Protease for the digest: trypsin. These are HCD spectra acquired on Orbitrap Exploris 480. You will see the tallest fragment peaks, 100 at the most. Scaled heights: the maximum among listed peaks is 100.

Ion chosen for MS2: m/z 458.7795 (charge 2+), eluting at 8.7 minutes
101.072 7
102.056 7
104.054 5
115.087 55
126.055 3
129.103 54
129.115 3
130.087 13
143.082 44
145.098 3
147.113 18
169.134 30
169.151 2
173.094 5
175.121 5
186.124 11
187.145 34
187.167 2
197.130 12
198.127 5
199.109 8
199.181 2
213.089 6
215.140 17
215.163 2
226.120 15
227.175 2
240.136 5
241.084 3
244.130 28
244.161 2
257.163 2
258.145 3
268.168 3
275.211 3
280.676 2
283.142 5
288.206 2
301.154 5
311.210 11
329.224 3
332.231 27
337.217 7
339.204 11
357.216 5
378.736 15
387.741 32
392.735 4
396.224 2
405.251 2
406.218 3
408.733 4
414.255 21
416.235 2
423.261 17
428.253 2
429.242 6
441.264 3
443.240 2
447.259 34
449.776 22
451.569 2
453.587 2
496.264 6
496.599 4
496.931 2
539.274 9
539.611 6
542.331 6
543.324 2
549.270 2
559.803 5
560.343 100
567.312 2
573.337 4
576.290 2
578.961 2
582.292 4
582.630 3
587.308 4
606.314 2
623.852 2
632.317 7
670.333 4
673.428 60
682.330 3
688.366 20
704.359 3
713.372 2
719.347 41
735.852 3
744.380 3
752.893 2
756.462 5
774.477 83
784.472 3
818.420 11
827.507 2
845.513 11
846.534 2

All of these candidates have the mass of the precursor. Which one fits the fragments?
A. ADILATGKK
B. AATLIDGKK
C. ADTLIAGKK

Answer: B
Totals of matched b and y ions: 5 for A, 15 for B and 5 for C.

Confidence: almost certain, 99%
Ions assigned:
a2: 115.087
y1-18: 129.103
y1-17: 130.087
b2: 143.082
int AT-28: 145.098
y1: 147.113
int AT: 173.094
int GK: 186.124
int TL-28: 187.145
int TL-18: 197.130
int LI-28: 199.181
int TL: 215.140
b3-18: 226.120
int LI: 227.175
b3: 244.130
y2: 275.211
y5^2: 280.676
int DGK: 301.154
y3: 332.231
y6^2: 337.217
b4-18: 339.204
b4: 357.216
y7-18^2: 378.736
y7^2: 387.741
y8-18^2: 414.255
y8^2: 423.261
y4: 447.259
parent-18^2: 449.776
y5-18: 542.331
y5: 560.343
b6-18: 567.312
y6: 673.428
y7-18: 756.462
y7: 774.477
y8-18: 827.507
y8: 845.513